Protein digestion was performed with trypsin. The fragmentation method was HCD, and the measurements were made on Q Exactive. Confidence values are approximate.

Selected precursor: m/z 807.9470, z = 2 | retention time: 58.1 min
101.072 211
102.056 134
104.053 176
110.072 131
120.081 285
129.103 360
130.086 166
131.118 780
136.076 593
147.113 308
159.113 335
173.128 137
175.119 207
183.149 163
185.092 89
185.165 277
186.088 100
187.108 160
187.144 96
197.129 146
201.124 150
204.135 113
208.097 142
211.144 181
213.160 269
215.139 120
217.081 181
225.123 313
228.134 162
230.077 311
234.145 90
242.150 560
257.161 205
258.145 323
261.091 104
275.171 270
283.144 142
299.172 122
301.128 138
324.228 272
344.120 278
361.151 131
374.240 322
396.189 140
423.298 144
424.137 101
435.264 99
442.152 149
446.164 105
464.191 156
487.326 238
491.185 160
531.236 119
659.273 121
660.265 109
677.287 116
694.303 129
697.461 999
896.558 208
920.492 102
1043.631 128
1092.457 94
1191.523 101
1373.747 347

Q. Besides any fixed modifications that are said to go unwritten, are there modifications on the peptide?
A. None.

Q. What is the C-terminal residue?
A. Lysine, symbol K.

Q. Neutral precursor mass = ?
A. Take the m/z, subtract 1.00728, multiply what remains by 2, and you get 1613.879 Da.

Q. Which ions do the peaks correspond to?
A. 147.113 = y1 +K, 275.171 = y2 +Q, 374.240 = y3 +V, 487.326 = y4 +L, 697.461 = y6 +PL, 896.558 = y8 +AQ, 1043.631 = y9 +F, 1373.747 = y13, 242.150 = b2 +LQ, 299.172 = b3 +G, 129.103 = y1-18, 130.086 = y1-17, 257.161 = y2-18, 258.145 = y2-17, 225.123 = b2-17, 324.228 = internal-PLL, 423.298 = internal-PLLV, 101.072 = imm Q, 120.081 = imm F

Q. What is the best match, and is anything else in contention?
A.
* LQGGTDFAQPLLVQK (confidence 0.99)

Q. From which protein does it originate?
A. PDZ and LIM domain protein Zasp (Zasp52, A1ZA47), residues 23 to 37.

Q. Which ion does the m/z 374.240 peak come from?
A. m/z: 374.240 | Ion: y3 | Description: the last 3 residues (VQK), charge 1+

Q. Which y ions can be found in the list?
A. y1, y2, y3, y4, y6, y8, y9 and y13.

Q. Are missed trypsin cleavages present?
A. Count: 0.